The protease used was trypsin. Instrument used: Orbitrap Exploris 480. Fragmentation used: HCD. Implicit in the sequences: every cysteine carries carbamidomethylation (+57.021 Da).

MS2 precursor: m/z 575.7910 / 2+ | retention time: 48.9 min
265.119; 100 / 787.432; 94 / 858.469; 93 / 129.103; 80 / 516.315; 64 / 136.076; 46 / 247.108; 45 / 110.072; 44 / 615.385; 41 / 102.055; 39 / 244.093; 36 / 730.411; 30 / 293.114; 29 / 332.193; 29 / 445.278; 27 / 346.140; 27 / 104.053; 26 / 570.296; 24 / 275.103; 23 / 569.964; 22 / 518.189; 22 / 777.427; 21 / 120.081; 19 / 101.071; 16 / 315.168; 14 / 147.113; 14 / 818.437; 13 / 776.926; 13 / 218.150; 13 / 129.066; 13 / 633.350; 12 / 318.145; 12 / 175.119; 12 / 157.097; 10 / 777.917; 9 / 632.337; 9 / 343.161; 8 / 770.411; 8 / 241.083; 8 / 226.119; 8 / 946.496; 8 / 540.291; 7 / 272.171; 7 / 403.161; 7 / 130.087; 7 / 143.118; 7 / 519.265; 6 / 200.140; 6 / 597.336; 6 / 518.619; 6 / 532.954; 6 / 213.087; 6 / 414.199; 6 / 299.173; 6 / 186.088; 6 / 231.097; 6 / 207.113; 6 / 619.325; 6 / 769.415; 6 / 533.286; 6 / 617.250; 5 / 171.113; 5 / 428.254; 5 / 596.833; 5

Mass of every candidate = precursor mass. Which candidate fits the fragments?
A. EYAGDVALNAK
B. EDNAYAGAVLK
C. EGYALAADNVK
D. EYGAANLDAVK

A

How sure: 0.99
Ion assignments: 101.071 = internal AG-CO, 102.055 = a1, 129.066 = internal AG, 129.103 = y1-H2O, 130.087 = y1-NH3, 136.076 = imm Y, 143.118 = internal VA-CO, 147.113 = y1, 171.113 = internal VA, 186.088 = internal NA, 200.140 = y2-H2O, 218.150 = y2, 244.093 = internal AGD, 265.119 = a2, 275.103 = b2-H2O, 293.114 = b2, 299.173 = internal ALN, 315.168 = y3-NH3, 332.193 = y3, 343.161 = internal AGDV, 346.140 = b3-H2O, 403.161 = b4-H2O, 428.254 = y4-NH3, 445.278 = y4, 516.315 = y5, 518.189 = b5-H2O, 615.385 = y6, 730.411 = y7, 769.415 = y8-H2O, 770.411 = y8-NH3, 787.432 = y8, 858.469 = y9